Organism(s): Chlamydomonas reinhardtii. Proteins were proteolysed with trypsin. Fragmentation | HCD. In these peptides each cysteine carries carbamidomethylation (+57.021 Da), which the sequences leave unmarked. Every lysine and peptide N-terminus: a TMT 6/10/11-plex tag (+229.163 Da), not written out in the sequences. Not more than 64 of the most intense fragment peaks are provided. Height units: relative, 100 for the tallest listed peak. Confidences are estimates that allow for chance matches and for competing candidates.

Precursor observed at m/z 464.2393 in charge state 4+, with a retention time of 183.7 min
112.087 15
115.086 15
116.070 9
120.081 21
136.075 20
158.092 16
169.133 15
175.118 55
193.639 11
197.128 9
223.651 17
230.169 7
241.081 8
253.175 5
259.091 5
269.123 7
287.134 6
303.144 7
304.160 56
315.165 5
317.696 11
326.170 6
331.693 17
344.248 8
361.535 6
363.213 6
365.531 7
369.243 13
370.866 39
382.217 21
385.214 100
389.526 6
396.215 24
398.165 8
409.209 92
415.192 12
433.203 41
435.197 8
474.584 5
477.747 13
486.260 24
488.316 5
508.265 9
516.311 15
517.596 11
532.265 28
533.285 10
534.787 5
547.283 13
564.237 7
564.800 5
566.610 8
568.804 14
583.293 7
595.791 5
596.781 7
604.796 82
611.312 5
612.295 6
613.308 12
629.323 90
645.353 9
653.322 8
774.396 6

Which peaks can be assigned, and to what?
175.118	y1
304.160	y2
433.203	y3
629.323	y5
315.165	y5^2
596.781	y9^2
193.639	b1^2
331.693	b3^2
396.215	b4^2
477.747	b5^2
370.866	b6^3
613.308	b7^2
409.209	b7^3
474.584	b9^3
517.596	b10^3
158.092	y1-NH3
287.134	y2-NH3
415.192	y3-H2O
611.312	y5-H2O
612.295	y5-NH3
516.311	b2-NH3
645.353	b3-NH3
774.396	b4-NH3
547.283	b6-NH3^2
604.796	b7-NH3^2
653.322	b8-NH3^2
169.133	internal-PV-CO
197.128	internal-PV
241.081	internal-EE-H2O
259.091	internal-EE
326.170	internal-PVE
435.197	internal-YRD
564.237	internal-EYRD
112.087	imm(R-NH3)
120.081	imm(F)
136.075	imm(Y)
230.169	tag ion

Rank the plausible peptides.
RFEEYRDPVEER
Chance of being right: 99%

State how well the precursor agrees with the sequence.
The calculated m/z equals 464.2390; accordingly, the error equals +0.6 ppm.